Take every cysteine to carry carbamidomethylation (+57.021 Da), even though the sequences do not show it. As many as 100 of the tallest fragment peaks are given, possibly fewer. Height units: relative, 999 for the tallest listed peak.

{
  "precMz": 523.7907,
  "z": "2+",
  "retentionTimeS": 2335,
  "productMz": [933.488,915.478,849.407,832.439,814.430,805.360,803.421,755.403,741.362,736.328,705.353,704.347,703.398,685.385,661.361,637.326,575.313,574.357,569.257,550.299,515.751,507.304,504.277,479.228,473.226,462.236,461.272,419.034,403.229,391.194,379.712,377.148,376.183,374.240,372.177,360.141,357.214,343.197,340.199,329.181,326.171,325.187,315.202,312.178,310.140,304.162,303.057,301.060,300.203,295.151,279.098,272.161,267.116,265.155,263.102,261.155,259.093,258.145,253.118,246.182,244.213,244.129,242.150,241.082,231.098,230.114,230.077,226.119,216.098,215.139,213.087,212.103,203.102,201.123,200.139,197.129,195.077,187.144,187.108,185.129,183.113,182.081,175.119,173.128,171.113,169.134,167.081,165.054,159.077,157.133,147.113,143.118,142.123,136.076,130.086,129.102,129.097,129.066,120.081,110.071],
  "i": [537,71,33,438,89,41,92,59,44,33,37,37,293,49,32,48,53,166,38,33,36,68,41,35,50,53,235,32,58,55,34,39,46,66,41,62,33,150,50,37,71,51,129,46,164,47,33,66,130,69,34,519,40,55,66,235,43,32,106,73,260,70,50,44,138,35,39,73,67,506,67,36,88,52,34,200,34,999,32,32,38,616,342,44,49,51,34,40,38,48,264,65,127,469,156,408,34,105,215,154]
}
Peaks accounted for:
187.144 a2
933.488 y8
215.139 b2
832.439 y7
129.102 y1-H2O
703.398 y6
147.113 y1
461.272 y4
197.129 b2-H2O
574.357 y5
130.086 y1-NH3
343.197 y6-H2O^2+
814.430 y7-H2O
246.182 y2
915.478 y8-H2O
326.171 b3-H2O
374.240 y3
360.141 internal TEE
473.226 b4
685.385 y6-H2O
372.177 internal EEL
329.181 internal LSQ
357.214 y3-NH3
Peptide candidates: {"ITEELSQVK": "confident, 99%"}
PTMs: none
Chemical formula: C45H79N11O17
Monoisotopic mass: 1045.5655 Da
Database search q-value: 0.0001
Protein match: Calponin-homology (CH) domain-containing protein (EHI_011660, B1N2H9)
Precursor neutral mass: 1045.567 Da
Residues whose order the peaks leave open: none
Likely also present: YDM(+15.99)PNKVEAITDR, charge 3, m/z 523.25; its peaks: y1 175.119, b2 279.098, y3 391.194, y4 504.277, y5 575.313, y7 803.421

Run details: Organism: Entamoeba histolytica HM-1:IMSS. The sample: strain: HM-1:IMSS; material: trophozoites; genotype: HA-EhRacM overexpression; treatment: DSP crosslinking; medium: BIS medium; extract: anti-HA co-immunoprecipitation eluate. Enzymatic digestion was performed using trypsin. The peptides were measured on Orbitrap Fusion Lumos.